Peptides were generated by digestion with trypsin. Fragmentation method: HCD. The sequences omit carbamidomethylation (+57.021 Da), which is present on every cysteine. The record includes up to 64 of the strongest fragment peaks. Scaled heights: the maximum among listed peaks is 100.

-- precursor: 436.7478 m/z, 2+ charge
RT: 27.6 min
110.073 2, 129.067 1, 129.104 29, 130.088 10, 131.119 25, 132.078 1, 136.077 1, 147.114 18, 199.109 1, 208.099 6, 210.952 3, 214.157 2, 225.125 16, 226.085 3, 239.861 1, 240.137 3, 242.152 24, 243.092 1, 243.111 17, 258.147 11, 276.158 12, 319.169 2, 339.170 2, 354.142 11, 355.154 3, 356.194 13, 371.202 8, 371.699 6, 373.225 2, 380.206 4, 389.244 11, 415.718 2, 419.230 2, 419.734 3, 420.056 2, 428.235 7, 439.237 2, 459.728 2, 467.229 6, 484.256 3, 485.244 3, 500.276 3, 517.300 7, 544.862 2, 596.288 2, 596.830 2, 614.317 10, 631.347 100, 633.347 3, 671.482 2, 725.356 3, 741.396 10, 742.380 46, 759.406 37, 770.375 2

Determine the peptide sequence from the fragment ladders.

Precursor m/z = 436.7478, charge = 2+, neutral mass = 871.481 Da.

y-ion series, C-terminus onward, starting at 19.018 (water plus a proton):
y1 147.114: +128.096 = K
y2 276.158: +129.044 = E
y3 389.244: +113.086 = L/I
y4 517.300: +128.056 = Q
y5 631.347: +114.047 = N
y6 759.406: +128.059 = Q
Final y -> MH+: 113.08 = L/I

For the b series, read from the N-terminus and start from a proton (1.007):
b2 242.152: +241.145 = a gap that fits L/I + Q (order open)
b3 356.194: +114.042 = N
b4 484.256: +128.062 = Q
From the final b ion to the full peptide (MH+, water subtracted): 370.22 = an unread stretch

We match the spectrum to LQNQLEK, calculated mass 871.476 Da. Telling L from I takes more than these masses.

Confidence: 99%
Fragment matches: 147.114 is y1; 276.158 is y2; 389.244 is y3; 517.300 is y4; 631.347 is y5; 759.406 is y6; 380.206 is y6²⁺; 242.152 is b2; 356.194 is b3; 484.256 is b4; 129.104 is y1-H2O; 130.088 is y1-NH3; 258.147 is y2-H2O; 500.276 is y4-NH3; 614.317 is y5-NH3; 741.396 is y6-H2O; 742.380 is y6-NH3; 371.202 is y6-H2O²⁺; 225.125 is b2-NH3; 339.170 is b3-NH3; 467.229 is b4-NH3; 214.157 is a2; 428.235 is precursor-NH3²⁺; 243.111 is int. QN